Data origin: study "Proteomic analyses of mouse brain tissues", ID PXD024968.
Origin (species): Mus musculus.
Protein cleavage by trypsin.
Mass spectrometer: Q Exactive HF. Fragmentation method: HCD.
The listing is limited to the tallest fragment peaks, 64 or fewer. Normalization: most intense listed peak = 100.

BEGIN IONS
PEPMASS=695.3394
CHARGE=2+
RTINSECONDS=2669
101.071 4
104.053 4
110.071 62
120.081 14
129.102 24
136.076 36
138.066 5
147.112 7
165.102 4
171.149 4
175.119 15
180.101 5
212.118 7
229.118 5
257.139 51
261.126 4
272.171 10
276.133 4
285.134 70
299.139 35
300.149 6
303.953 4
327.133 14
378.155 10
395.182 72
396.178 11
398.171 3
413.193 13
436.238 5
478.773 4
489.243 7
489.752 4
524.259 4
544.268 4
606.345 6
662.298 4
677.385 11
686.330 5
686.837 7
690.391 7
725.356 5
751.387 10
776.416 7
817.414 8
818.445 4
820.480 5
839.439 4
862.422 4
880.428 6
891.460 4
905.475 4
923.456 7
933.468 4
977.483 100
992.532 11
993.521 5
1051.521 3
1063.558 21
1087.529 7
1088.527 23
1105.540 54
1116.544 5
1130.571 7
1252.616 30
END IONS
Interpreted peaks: 175.119 [y1]; 524.259 [y3]; 751.387 [y5]; 880.428 [y6]; 977.483 [y7]; 489.243 [y7++]; 1105.540 [y8]; 1252.616 [y9]; 285.134 [b2]; 413.193 [b3]; 862.422 [y6-H2O]; 1087.529 [y8-H2O]; 544.268 [y8-H2O++]; 395.182 [b3-H2O]; 257.139 [a2]; 686.330 [p-H2O++]; 229.118 [int EV]; 276.133 [int FQ]; 101.071 [immonium Q]; 110.071 [immonium H]; 120.081 [immonium F]; 136.076 [immonium Y]; 686.837 [p-H2O++ M+1]
Best match: HFQPEVQWYR
Estimated confidence: 99%
Molecular formula: C66H88N18O16 | Error: +1.2 ppm | Backbone bonds with an ion: 7 of 9 | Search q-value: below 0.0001 | Protein: Myomesin-1 (Myom1, Q62234) | Species: Mus musculus | Neutral mass: 1388.664 Da | Stretches of unproven order: V6-Q7, W8-Y9